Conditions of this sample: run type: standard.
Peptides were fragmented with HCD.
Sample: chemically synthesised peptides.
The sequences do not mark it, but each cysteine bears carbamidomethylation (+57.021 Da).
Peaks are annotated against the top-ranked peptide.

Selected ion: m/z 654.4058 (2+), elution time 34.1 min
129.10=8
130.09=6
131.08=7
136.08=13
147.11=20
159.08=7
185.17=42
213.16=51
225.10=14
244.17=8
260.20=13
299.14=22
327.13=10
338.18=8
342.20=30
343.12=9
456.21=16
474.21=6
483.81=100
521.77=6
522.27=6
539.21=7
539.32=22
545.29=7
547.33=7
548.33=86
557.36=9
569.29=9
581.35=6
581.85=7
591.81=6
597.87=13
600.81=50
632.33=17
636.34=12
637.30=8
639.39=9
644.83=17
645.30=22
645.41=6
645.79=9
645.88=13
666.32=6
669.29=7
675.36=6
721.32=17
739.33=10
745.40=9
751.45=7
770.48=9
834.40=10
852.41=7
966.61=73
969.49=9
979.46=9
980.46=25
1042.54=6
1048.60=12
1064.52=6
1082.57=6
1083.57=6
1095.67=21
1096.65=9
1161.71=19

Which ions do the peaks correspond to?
{"147.11": "y(1)+", "260.20": "y(2)+", "557.36": "y(5)+", "770.48": "y(7)+", "966.61": "y(9)+", "483.81": "y(9)++", "1095.67": "y(10)+", "548.33": "y(10)++", "597.87": "y(11)++", "213.16": "b(2)+", "342.20": "b(3)+", "751.45": "b(7)+", "1048.60": "b(10)+", "1161.71": "b(11)+", "581.35": "b(11)++", "129.10": "y(1)-H2O+", "130.09": "y(1)-NH3+", "539.32": "y(10)-H2O++", "185.17": "a(2)+", "645.88": "prec-NH3++", "581.85": "b(11)++ M+1"}

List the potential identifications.
LVEPVGRPSILK
Certainty: very high

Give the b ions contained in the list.
b2, b3, b7, b10 and b11.